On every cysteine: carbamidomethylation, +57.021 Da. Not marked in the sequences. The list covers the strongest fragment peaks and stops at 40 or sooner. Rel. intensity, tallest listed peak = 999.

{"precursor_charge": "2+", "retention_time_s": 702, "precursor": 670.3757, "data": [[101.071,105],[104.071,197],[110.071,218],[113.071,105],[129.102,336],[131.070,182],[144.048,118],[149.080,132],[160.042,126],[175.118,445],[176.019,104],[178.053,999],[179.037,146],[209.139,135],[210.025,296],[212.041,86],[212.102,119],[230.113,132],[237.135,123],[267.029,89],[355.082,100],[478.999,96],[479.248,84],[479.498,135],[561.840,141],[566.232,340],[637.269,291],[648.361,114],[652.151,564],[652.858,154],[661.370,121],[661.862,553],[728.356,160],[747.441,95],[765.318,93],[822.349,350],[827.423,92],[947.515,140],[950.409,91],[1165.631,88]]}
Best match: HVRAEALSSTLR, 0.90
Molecular formula: C56H98N20O18 | Theoretical neutral mass: 1338.7368 Da | Error: +0.0 ppm | Bond coverage: 4 of 11 | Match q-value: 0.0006 | Protein: Testis-specific serine kinase substrate (Tsks, O54887)
Fragment annotation: 175.118 y1; 747.441 y7; 947.515 y9; 237.135 b2; 1165.631 b11; 209.139 a2; 661.370 precursor-H2O(2+); 661.862 precursor-NH3(2+); 110.071 immonium H
Probably co-isolated: DGNKVDVVGATQGQAGSCSR, 3+, precursor 669.32. Ions: 566.232 y5; 637.269 y6; 728.356 b7; 822.349 y8; 827.423 b8; 950.409 y9

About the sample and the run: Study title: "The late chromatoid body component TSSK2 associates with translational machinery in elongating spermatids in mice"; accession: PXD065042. Species of origin: Mus musculus. Conditions of this sample: strain: C57BL/6; material: testis lysate; treatment: anti-TSSK2 immunoprecipitation; extract: co-immunoprecipitation on Protein G beads. Digestion of the proteins employed trypsin. Acquired on Q Exactive HF with HCD.